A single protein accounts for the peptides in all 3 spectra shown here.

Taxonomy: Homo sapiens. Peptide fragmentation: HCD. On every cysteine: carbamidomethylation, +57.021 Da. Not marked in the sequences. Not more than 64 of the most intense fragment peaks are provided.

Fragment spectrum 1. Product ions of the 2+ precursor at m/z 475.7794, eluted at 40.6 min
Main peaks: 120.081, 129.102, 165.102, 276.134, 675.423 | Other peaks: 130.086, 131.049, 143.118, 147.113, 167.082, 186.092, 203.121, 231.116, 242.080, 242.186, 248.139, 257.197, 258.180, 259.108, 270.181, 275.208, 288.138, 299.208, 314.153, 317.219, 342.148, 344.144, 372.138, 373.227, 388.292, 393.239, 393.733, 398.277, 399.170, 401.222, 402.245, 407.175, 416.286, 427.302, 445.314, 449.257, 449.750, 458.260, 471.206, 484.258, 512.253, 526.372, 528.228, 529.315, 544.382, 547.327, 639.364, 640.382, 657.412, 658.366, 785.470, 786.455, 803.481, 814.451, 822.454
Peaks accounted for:
- 147.113: y1 +K
- 275.208: y2 +K
- 388.292: y3 +L
- 445.314: y4 +G
- 544.382: y5 +V
- 675.423: y6 +M
- 803.481: y7 +Q
- 402.245: y7^2
- 276.134: b2 +FQ
- 407.175: b3 +M
- 129.102: y1-18
- 130.086: y1-17
- 257.197: y2-18
- 258.180: y2-17
- 427.302: y4-18
- 786.455: y7-17
- 393.733: y7-17^2
- 259.108: b2-17
- 248.139: a2
- 203.121: int MV-28
- 231.116: int MV
- 242.186: int LK
- 270.181: int VGL
- 288.138: int MVG
- 299.208: int GLK
- 398.277: int VGLK
- 401.222: int MVGL
- 120.081: immonium F
Peptide call: FQMVGLKK
Confidence: 0.99

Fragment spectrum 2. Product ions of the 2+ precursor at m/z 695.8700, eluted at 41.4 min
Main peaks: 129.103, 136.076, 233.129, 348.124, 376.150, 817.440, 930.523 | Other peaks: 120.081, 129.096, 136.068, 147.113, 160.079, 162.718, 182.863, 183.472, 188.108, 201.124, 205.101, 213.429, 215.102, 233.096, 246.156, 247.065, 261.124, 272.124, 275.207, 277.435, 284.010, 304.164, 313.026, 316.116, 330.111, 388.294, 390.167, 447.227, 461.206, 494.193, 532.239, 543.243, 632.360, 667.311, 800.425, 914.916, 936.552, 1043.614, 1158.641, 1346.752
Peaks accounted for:
- 147.113: y1 +K
- 275.207: y2 +K
- 388.294: y3 +I
- 632.360: y5 +ED
- 817.440: y7 +NA
- 930.523: y8 +L
- 1043.614: y9 +L
- 1158.641: y10 +D
- 233.096: b2 +MT
- 348.124: b3 +D
- 461.206: b4 +L
- 129.103: y1-18
- 800.425: y7-17
- 330.111: b3-18
- 205.101: a2
- 316.116: int AED
Peptide call: MTDLLNAEDIKK
Confidence: 0.99

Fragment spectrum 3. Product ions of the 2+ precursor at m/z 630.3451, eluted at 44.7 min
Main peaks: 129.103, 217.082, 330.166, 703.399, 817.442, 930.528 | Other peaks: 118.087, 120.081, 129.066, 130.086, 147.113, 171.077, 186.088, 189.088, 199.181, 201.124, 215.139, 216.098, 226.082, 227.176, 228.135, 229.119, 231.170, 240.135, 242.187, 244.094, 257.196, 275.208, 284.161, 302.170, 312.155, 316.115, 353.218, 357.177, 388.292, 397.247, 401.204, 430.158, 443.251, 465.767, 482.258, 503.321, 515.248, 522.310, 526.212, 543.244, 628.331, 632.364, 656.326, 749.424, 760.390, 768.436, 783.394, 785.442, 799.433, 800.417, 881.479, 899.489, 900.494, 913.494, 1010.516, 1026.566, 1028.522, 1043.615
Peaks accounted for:
- 147.113: y1 +K
- 275.208: y2 +K
- 388.292: y3 +I
- 503.321: y4 +D
- 632.364: y5 +E
- 703.399: y6 +A
- 817.442: y7 +N
- 930.528: y8 +L
- 465.767: y8^2
- 1043.615: y9 +L
- 522.310: y9^2
- 217.082: b2 +TD
- 330.166: b3 +L
- 443.251: b4 +L
- 628.331: b6 +NA
- 129.103: y1-18
- 130.086: y1-17
- 257.196: y2-18
- 799.433: y7-18
- 800.417: y7-17
- 913.494: y8-17
- 312.155: b3-18
- 189.088: a2
- 302.170: a3
- 186.088: int NA
- 199.181: int LL-28
- 201.124: int DL-28
- 227.176: int LL
- 228.135: int LN
- 229.119: int DL
- 242.187: int IK
- 316.115: int AED
- 430.158: int NAED
Peptide call: TDLLNAEDIKK
Confidence: 0.99

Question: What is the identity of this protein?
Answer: Parvalbumin alpha (PVALB, P20472).

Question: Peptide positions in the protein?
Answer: MTDLLNAEDIKK (3-14), TDLLNAEDIKK (4-14), FQMVGLKK (31-38).

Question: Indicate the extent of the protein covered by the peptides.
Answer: They account for 20 of the protein's 110 residues (18%).